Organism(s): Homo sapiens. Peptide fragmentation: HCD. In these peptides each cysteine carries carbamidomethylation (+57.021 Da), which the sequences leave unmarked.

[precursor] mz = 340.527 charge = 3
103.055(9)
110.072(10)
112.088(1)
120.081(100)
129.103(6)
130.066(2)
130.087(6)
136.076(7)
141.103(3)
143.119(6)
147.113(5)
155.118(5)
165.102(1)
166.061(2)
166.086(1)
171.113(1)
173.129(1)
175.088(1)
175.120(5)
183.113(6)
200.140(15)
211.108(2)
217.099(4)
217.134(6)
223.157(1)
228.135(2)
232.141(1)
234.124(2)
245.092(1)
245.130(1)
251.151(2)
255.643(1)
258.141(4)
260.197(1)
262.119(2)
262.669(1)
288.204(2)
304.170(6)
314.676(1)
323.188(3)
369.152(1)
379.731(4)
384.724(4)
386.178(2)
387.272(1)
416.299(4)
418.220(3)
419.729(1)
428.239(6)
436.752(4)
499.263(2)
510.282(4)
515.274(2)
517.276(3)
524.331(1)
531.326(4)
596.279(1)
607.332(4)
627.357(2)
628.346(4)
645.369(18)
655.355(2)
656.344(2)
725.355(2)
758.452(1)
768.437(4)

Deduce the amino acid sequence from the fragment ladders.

The precursor at m/z 340.527 with charge 3+ has a neutral mass of 1018.559 Da.

y ions in order from the C-terminus, measured from water plus a proton (19.018):
y1 147.113: +128.095 = K
y2 260.197: +113.084 = L/I
y3 416.299: +156.102 = R
y4 531.326: +115.027 = D
y5 645.369: +114.043 = N
y6 758.452: +113.083 = L/I
Last y ion to MH+: 261.11 = a gap consistent with F + N

From these steps alone: [gap 261.11]LNDRLK. Any L could be I.

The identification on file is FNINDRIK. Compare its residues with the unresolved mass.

Gap 261.11 -> FN (261.111)
Its calculated mass is 1018.556 Da, and the precursor gives 1018.559.

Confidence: 99%
Identified fragments:
147.113	y1+
260.197	y2+
416.299	y3+
531.326	y4+
645.369	y5+
323.188	y5++
758.452	y6+
379.731	y6++
436.752	y7++
262.119	b2+
129.103	y1-H2O+
130.087	y1-NH3+
200.140	y3-NH3++
627.357	y5-H2O+
628.346	y5-NH3+
314.676	y5-NH3++
428.239	y7-NH3++
245.092	b2-NH3+
234.124	a2+
228.135	internal NI
386.178	internal NDR
499.263	internal INDR
112.088	Imm-R-NH3
120.081	Imm-F